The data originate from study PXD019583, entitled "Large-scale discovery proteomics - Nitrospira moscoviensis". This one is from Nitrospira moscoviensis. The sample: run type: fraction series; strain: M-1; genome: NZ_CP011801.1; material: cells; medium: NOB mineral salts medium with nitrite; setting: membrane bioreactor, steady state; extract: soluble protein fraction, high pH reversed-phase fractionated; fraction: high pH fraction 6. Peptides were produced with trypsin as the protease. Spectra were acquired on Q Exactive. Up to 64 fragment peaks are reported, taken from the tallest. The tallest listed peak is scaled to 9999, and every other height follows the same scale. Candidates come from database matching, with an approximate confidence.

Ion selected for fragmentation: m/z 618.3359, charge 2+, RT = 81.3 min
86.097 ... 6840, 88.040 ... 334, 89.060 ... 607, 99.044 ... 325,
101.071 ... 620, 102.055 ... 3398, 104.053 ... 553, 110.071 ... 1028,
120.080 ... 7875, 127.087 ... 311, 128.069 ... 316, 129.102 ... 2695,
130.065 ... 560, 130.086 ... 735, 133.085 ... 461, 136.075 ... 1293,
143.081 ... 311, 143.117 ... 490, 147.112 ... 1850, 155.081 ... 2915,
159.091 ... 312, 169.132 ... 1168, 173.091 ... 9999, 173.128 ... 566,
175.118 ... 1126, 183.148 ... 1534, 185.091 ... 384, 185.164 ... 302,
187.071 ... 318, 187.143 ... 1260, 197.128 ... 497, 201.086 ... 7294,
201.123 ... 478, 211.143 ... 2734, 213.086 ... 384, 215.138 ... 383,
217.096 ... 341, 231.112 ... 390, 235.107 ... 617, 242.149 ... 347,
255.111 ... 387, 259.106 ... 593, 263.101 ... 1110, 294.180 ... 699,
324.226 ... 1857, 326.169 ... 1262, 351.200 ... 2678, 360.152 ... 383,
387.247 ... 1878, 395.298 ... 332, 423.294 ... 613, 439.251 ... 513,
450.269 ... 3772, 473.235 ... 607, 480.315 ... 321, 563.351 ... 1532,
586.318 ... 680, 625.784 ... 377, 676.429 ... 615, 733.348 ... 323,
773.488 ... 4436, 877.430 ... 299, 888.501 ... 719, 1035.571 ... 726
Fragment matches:
147.112,y(1) +K
294.180,y(2) +F
351.200,y(3) +G
450.269,y(4) +V
563.351,y(5) +I
676.429,y(6) +L
773.488,y(7) +P
387.247,y(7)++
201.086,b(2) +AE
129.102,y(1)-H2O
130.086,y(1)-NH3
173.091,a(2)
183.148,internal-PL-CO
185.091,internal-DP-CO
211.143,internal-PL
213.086,internal-DP
235.107,internal-FD-CO
263.101,internal-FD
324.226,internal-PLI
326.169,internal-DPL
360.152,internal-FDP
423.294,internal-PLIV
439.251,internal-DPLI
473.235,internal-FDPL
480.315,internal-PLIVG
86.097,Imm-L/I
88.040,Imm-D
102.055,Imm-E
120.080,Imm-F
Candidate: AEFDPLIVGFK
How sure: near certain, 99%
Chemical formula: C60H90N12O16
Monoisotopic mass: 1234.6598 Da
Explained intensity: 76%
Cleavages seen: 8 of 10
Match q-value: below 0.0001
From protein: Glycine--tRNA ligase beta subunit (glyS, A0A0K2GG37)
Organism: Nitrospira moscoviensis
Neutral mass: 1234.657 Da